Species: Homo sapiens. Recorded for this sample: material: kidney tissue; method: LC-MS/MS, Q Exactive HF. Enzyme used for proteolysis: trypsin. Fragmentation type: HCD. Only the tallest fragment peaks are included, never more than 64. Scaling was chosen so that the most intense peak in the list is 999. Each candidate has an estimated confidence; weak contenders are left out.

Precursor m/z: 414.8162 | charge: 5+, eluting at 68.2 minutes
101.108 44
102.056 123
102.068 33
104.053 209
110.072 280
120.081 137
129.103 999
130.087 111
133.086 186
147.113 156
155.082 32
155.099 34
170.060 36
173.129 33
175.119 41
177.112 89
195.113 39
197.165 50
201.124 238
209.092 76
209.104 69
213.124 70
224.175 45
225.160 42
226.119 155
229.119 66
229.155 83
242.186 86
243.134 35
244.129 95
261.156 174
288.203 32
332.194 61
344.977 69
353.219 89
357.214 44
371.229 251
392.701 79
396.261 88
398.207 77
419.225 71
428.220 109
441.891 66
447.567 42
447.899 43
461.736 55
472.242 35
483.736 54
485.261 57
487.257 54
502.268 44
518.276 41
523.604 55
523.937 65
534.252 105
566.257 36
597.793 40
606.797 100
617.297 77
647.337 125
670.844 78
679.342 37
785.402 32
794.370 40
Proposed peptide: KLEMDLKDLEAHIDSANK
Probability: 99%
Molecular formula: C88H148N24O31S
Precursor error: -0.8 ppm
Explained intensity: 74%
Bonds covered: 15 of 17
Observed mass: 2069.045 Da
Residues whose order the peaks leave open: K1-L2, L9-E10
What each peak is: 147.113 -> y1, 261.156 -> y2, 332.194 -> y3, 419.225 -> y4, 534.252 -> y5, 647.337 -> y6, 392.701 -> y7++, 428.220 -> y8++, 606.797 -> y11++, 670.844 -> y12++, 447.567 -> y12+++, 485.261 -> y13+++, 523.604 -> y14+++, 242.186 -> b2, 371.229 -> b3, 502.268 -> b4, 617.297 -> b5, 487.257 -> b8++, 129.103 -> y1-H2O, 130.087 -> y1-NH3, 244.129 -> y2-NH3, 483.736 -> y9-H2O++, 597.793 -> y11-H2O++, 224.175 -> b2-H2O, 225.160 -> b2-NH3, 353.219 -> b3-H2O, 177.112 -> b3-H2O++, 101.108 -> a1, 201.124 -> internal DL-CO, 209.104 -> internal AH, 229.119 -> internal DL, 243.134 -> internal LE, 357.214 -> internal DLK, 472.242 -> internal DLKD, 102.056 -> imm(E), 104.053 -> imm(M), 110.072 -> imm(H), 447.899 -> y12+++ 13C, 523.937 -> y14+++ 13C